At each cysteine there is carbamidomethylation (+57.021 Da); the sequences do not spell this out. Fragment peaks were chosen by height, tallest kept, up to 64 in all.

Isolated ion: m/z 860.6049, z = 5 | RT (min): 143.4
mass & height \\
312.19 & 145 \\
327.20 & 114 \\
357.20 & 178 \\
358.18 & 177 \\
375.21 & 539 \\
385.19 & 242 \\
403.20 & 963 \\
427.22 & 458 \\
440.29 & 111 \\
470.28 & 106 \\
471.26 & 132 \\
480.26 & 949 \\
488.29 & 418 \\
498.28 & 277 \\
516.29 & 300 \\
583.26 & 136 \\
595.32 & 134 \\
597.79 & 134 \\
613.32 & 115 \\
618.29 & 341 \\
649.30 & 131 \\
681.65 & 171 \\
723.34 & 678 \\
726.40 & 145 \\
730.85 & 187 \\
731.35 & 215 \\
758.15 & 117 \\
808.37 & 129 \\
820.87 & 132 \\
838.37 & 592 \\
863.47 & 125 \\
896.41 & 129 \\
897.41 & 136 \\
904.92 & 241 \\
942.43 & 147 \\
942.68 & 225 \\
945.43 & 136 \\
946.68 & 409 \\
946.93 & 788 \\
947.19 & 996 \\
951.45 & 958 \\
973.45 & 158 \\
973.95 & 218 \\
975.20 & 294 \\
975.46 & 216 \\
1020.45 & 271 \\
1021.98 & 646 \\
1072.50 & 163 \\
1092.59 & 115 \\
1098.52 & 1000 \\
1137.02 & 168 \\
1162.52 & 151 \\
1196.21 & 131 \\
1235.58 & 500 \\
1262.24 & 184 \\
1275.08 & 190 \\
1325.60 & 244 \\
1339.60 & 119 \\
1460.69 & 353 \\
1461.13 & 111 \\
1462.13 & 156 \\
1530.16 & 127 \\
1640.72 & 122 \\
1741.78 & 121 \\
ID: GTMILPTLDSVLHDESMWETPHSFNPQHFLDQDGTFR - 90%
Modified residues: none | Elemental formula: C191H280N50O60S2 | Monoisotopic mass: 4297.9837 Da | Precursor error: +1.0 ppm | Backbone bonds with an ion: 15 of 36 | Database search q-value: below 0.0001 | Measured neutral mass: 4297.988 Da
Fragment annotation: y9 at 1098.52 | b4 at 403.20 | y8 at 951.45 | y4 at 480.26 | y6 at 723.34 | y17^2 at 1021.98 | y7 at 838.37 | a4 at 375.21 | y10 at 1235.58 | internal PTLD at 427.22 | a5 at 488.29 | y12 at 1460.69 | y10^2 at 618.29 | b5 at 516.29 | b5-H2O at 498.28 | b4-H2O at 385.19 | y15^2 at 904.92 | y16^2 M+1 at 973.95 | y12^2 M+1 at 731.35 | y12^2 at 730.85 | y17^3 at 681.65 | y19^2 at 1137.02 | y18^2 at 1072.50 | y16^2 at 973.45 | internal LPT at 312.19 | internal PHSFN at 583.26 | y16^3 at 649.30 | y15-NH3^2 at 896.41 | internal PTLDSV at 613.32 | y24^2 at 1461.13

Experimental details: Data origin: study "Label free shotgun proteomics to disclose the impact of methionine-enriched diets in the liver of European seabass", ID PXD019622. Sample: Dicentrarchus labrax. Recorded for this sample: material: liver; time: 85 days of feeding. enzyme=trypsin. The mass spectrometer used for acquisition was Q Exactive.